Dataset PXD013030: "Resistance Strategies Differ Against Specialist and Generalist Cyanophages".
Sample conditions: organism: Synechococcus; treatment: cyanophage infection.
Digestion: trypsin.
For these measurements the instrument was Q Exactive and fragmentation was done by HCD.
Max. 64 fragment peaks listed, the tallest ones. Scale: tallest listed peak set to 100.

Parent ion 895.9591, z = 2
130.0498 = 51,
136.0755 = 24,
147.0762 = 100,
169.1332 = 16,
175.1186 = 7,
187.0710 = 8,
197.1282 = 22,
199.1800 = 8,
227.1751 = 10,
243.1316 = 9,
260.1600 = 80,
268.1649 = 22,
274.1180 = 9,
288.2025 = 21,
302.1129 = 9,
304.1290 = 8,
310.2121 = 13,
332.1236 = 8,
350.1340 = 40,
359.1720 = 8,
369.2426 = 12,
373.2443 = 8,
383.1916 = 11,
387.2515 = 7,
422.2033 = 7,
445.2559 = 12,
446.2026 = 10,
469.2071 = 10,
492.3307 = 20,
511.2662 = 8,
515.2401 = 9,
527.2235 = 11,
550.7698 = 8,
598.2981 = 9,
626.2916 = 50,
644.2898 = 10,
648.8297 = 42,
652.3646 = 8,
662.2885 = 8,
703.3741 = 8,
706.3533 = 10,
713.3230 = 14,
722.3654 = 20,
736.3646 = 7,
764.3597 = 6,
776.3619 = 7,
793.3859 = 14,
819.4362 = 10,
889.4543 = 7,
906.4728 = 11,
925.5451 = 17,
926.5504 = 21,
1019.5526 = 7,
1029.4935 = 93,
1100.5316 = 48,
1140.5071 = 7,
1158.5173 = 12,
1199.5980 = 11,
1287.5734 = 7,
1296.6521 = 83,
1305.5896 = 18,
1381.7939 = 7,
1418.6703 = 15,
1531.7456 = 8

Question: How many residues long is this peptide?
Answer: 16 residues.

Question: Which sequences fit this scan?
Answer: DWGPAVSPFNSFLLLQ
Conf.: firm

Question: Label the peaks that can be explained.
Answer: y1+ 147.0762, y2+ 260.1600, y3+ 373.2443, b2+ 302.1129, b5+ 527.2235, b6+ 626.2916, b7+ 713.3230, b11+ 1158.5173, b12+ 1305.5896, b13+ 1418.6703, b14+ 1531.7456, y1-NH3+ 130.0498, y2-NH3+ 243.1316, b11-H2O+ 1140.5071, b12-H2O+ 1287.5734, a2+ 274.1180, a6+ 598.2981, PAV internal 268.1649, PFN internal 359.1720, SPFN internal 446.2026, PFNSFL internal 706.3533